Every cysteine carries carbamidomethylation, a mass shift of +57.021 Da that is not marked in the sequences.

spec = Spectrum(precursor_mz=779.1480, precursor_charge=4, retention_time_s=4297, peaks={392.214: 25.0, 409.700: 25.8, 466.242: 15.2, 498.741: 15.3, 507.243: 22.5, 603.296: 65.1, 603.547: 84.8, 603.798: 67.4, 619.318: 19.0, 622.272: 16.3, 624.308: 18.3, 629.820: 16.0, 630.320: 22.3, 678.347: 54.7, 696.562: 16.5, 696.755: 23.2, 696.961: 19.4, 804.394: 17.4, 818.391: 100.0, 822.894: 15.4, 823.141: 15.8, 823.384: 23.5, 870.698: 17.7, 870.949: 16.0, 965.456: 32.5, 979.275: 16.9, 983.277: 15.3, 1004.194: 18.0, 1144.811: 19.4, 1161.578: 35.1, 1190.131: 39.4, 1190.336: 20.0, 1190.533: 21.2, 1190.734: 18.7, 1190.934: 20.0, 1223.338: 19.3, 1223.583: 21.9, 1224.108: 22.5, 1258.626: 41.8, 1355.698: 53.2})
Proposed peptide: HASAVASKEDSWTLFKPPPVFPVDN(deam)SSAK (confidence 0.90)
Molecular formula: C142H213N35O44
Calculated mass: 3112.5506 Da
Precursor error: +4.0 ppm
Intensity explained: 46%
Bond coverage: 11 of 28
Protein: FMR1-interacting protein NUFIP2 (NUFIP2, Q7Z417)
Location: 323-351
Species: Homo sapiens
Precursor neutral mass: 3112.563 Da
Order not fixed by the main ion series: H1-V5, A6-S7, K8-D10, S11-K16, P19-V20, P22-V23, S26-K29
Annotation:
mz,ion
392.21,y4
409.70,y8++
466.24,b5
498.74,b10++
507.24,y5
619.32,b17+++
622.27,y6
624.31,b7
629.82,y12++
630.32,y12++ isotope
678.35,y13++
818.39,y8
870.95,b16-H2O++
965.46,y9
1161.58,y11
1258.63,y12
1355.70,y13

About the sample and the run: Sample organism: Homo sapiens. Sample conditions: strain: U2OS; extract: His10-SUMO-2 conjugate purification (denaturing). Proteins were cut into peptides with trypsin. Frag. method: HCD.